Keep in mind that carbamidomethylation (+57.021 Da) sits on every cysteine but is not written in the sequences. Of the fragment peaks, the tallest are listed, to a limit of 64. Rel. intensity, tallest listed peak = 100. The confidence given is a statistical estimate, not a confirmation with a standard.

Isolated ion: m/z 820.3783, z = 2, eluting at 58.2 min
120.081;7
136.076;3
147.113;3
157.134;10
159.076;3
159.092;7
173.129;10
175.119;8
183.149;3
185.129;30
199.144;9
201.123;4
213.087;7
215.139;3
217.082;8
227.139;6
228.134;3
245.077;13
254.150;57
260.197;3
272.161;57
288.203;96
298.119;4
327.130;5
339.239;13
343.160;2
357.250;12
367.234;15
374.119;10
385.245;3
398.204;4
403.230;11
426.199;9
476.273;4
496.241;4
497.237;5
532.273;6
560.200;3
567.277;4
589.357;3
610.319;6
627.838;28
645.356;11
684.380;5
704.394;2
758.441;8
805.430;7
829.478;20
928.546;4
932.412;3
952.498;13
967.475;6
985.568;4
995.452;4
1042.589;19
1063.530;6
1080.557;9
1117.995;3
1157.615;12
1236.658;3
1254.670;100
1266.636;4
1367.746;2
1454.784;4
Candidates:
- DEEWQFTDLSELK, 90%
Modified residues: none
Molecular formula: C73H106N16O27
Calculated monoisotopic mass: 1638.7413 Da
Error: +0.4 ppm
Matched intensity: 14%
Bond coverage: 9 of 12
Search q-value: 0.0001
Taxon: Synechocystis sp.
Stretches of unproven order: D1-E2, T7-D8, S10-E11
Matched peaks:
- imm F, 120.08
- y1, 147.11
- imm W, 159.09
- a2, 217.08
- b2, 245.08
- y2, 260.20
- b3, 374.12
- y4, 476.27
- y9-NH3^2+, 532.27
- b4, 560.20
- y5, 589.36
- y7, 805.43
- y8, 952.50
- y9-NH3, 1063.53
- y9, 1080.56
- y10, 1266.64

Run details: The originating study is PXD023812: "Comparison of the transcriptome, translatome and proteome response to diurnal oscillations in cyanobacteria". Organism: Synechocystis sp. PCC 6803 substr. GT-I. Bead-beating lysis in 8 M urea/TEAB, DTT/CAA reduction-alkylation, Lys-C then trypsin digestion, C18 Sep-Pak cleanup; nanoLC on 50 cm C18 column, 90 min gradient, Q Exactive HF data-dependent Top 8 acquisition. Recorded for this sample: strain: PCC 6803 substrain GT-I; material: cells; medium: BG-11; setting: turbidostat photobioreactor, artificial day-night light regime, 7% CO2. Enzyme: trypsin. Fragmentation: HCD; instrument: Q Exactive HF.